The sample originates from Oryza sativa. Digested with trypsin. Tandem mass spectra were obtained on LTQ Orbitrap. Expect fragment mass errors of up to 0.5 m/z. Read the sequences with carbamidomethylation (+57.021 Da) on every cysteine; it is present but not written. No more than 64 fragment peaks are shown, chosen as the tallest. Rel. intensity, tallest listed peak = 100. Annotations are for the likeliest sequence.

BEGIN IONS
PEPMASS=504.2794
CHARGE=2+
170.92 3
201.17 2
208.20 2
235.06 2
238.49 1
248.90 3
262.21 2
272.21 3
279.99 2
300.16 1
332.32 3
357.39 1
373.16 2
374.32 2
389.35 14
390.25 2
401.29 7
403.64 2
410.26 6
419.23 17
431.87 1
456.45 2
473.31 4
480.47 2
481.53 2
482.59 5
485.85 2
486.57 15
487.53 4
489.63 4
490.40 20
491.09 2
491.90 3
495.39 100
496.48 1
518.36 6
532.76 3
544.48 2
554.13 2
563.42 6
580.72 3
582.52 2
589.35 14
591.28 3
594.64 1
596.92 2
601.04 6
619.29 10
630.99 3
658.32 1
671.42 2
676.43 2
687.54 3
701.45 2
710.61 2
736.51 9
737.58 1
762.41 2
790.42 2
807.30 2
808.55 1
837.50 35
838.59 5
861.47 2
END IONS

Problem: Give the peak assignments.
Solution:
332.32	y3
389.35	y4
490.40	y5
589.35	y6
736.51	y7
837.50	y8
272.21	b3
419.23	b4
518.36	b5
619.29	b6
676.43	b7
861.47	b9
473.31	y5-NH3
401.29	b4-H2O
495.39	prec-H2O^2
390.25	y4 iso1
737.58	y7 iso1
838.59	y8 iso1

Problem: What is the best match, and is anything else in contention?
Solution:
1. AVTFVTGNAK (99%)

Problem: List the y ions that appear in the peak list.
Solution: y3, y4, y5, y6, y7 and y8.

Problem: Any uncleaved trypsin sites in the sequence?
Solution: It has none.

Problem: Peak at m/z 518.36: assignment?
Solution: For m/z 518.36, the assignment is b5: the first 5 residues (AVTFV), charge 1+.